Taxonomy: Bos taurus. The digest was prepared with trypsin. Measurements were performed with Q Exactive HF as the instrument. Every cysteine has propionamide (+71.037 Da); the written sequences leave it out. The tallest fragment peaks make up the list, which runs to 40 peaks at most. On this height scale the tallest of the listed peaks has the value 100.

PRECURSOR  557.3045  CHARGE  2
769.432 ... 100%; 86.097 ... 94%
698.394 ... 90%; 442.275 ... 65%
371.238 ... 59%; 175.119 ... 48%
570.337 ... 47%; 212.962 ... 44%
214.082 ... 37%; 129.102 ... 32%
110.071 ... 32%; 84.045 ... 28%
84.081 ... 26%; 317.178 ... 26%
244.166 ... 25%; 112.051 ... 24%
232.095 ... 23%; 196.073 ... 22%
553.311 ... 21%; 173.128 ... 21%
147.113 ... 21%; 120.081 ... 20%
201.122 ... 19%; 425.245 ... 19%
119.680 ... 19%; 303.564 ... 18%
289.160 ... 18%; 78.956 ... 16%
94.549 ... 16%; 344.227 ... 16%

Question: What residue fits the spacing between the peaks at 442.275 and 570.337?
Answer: The observed gap, 128.062, agrees with the residue mass of glutamine (Q), 128.059.

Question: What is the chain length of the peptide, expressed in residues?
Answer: 11 amino acid residues.

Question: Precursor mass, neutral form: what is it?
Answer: Neutral mass = 2 × (m/z − 1.00728) = 1112.594 Da.

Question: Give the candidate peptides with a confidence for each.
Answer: GSSLAQQAPVR (firm, 99%)

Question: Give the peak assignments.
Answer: 84.05 [immonium Q-NH3]; 86.10 [immonium L/I]; 173.13 [internal-SL-CO]; 175.12 [y1]; 201.12 [internal-SL]; 214.08 [b3-H2O]; 232.10 [b3]; 371.24 [y3]; 425.25 [y4-NH3]; 442.28 [y4]; 553.31 [y5-NH3]; 570.34 [y5]; 698.39 [y6]; 769.43 [y7]

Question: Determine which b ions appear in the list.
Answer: b3.

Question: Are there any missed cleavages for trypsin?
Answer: None present.

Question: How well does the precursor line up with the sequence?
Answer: theoretical_mz=557.3042; error=+0.6 ppm.

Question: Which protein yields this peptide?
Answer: MTSS I-BAR domain containing 1 (MTSS1, A0A3Q1LLN6), residues 306 to 316.